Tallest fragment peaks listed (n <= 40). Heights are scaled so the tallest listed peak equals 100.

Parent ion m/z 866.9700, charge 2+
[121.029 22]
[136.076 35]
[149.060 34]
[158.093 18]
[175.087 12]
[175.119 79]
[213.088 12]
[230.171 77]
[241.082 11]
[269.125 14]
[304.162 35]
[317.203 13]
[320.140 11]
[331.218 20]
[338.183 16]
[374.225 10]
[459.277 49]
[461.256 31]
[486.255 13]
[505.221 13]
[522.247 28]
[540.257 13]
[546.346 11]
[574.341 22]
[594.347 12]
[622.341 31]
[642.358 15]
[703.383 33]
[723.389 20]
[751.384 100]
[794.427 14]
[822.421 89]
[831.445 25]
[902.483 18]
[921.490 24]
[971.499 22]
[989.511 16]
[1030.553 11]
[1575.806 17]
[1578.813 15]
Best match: (+229.16)-SGSIEQASLVVEER
Certainty: very high, 99%
Mods: a TMT 6/10/11-plex tag on the N-terminus
Formula: C70[13C]4H126N19[15N]O27
Precursor mass error: +2.8 ppm
Matched intensity: 40%
Bonds covered: 10 of 13
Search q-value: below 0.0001
From protein: Regulating synaptic membrane exocytosis protein 1 (Rims1, Q99NE5)
Taxon: Mus musculus
Measured neutral mass: 1731.925 Da
Order not fixed by the main ion series: L9-E12
Annotated peaks: y1 (175.119), y2 (304.162), y9 (1030.553), b1 (317.203), b2 (374.225), b3 (461.256), b4 (574.341), b5 (703.383), b6 (831.445), b7 (902.483), b8 (989.511), y1-NH3 (158.093), b8-H2O (971.499), a4 (546.346), tag ion (230.171)

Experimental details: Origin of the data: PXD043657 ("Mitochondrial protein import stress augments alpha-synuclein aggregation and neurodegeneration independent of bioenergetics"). Origin (species): Mus musculus. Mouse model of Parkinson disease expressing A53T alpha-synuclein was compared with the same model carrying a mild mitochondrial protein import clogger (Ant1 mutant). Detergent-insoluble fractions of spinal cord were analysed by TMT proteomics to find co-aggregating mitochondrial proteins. The digestion used trypsin. Instrument for these spectra: Orbitrap Fusion Lumos.